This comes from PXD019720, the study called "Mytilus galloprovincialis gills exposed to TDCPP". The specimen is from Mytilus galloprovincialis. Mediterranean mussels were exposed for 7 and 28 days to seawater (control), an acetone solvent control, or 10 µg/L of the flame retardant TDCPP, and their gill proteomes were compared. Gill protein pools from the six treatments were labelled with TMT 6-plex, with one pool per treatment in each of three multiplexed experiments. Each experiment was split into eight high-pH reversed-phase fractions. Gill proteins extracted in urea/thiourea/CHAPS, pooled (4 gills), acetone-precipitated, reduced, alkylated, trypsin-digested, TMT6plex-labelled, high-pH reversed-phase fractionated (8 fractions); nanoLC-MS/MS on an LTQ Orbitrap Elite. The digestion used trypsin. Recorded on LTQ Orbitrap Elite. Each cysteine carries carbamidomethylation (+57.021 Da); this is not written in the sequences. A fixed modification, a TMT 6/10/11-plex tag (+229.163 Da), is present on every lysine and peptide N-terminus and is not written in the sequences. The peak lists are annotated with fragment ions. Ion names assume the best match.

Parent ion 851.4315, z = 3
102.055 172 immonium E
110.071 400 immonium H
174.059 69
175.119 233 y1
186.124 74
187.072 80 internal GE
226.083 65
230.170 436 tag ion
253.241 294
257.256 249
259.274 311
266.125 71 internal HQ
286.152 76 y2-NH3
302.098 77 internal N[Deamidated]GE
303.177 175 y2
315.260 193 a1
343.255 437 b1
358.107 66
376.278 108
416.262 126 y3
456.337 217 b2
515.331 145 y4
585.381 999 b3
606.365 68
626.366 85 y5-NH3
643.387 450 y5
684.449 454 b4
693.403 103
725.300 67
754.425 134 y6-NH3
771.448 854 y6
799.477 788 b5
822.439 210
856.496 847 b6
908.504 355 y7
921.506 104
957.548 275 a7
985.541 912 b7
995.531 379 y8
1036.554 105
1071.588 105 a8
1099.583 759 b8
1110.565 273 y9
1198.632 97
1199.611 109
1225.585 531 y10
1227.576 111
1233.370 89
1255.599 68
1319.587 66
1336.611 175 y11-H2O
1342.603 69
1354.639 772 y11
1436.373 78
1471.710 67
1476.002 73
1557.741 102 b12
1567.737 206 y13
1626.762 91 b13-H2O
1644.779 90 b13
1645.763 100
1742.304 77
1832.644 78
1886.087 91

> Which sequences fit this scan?
IIEVN[Deamidated]GENVEDDSHQQVIQR
Reliability: 99%
Close rivals: none

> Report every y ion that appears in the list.
y1, y2, y3, y4, y5, y6, y7, y8, y9, y10, y11 and y13.

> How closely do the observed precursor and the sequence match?
The mass error is +0.4 ppm, as the calculated m/z is 851.4312.

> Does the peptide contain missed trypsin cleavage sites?
Zero.

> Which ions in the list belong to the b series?
b1, b2, b3, b4, b5, b6, b7, b8, b12 and b13.